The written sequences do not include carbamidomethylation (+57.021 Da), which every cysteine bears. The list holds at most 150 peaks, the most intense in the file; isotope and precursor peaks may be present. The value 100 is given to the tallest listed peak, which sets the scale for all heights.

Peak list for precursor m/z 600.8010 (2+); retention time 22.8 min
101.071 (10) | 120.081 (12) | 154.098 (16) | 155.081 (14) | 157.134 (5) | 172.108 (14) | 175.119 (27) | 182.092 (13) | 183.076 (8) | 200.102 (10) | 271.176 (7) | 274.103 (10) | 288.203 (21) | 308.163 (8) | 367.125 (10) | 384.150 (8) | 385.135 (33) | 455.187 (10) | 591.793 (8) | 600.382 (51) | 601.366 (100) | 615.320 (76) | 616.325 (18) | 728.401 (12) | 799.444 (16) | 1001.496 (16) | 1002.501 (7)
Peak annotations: 615.32: y5 | 385.14: b4-NH3 | 175.12: y1 | 616.33: y5 13C | 799.44: y7 | 1001.50: y9 | 172.11: a2 | 182.09: b2-H2O | 728.40: y6 | 200.10: b2 | 455.19: b5-H2O | 274.10: internal ASD | 101.07: a1 | 308.16: y5++ | 183.08: b2-NH3 | 384.15: b4-H2O | 591.79: parent-H2O++ | 1002.50: y9 13C
Best match: QASDAIPQQSR
Reliability: very high
Runners-up: -
Theoretical neutral mass: 1199.5895 Da
Backbone bonds with an ion: 5 of 10
Organism: Synechococcus elongatus
Observed mass: 1199.587 Da

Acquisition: Derived from Synechococcus elongatus PCC 7942 = FACHB-805. Sample conditions: strain: PCC 7942; material: isolated thylakoid membranes; genotype: wild type; medium: BG11; treatment: growth light (40 µmol photons m-2 s-1); time: 14 days. The protease here was trypsin. Note that the instrument was Q Exactive.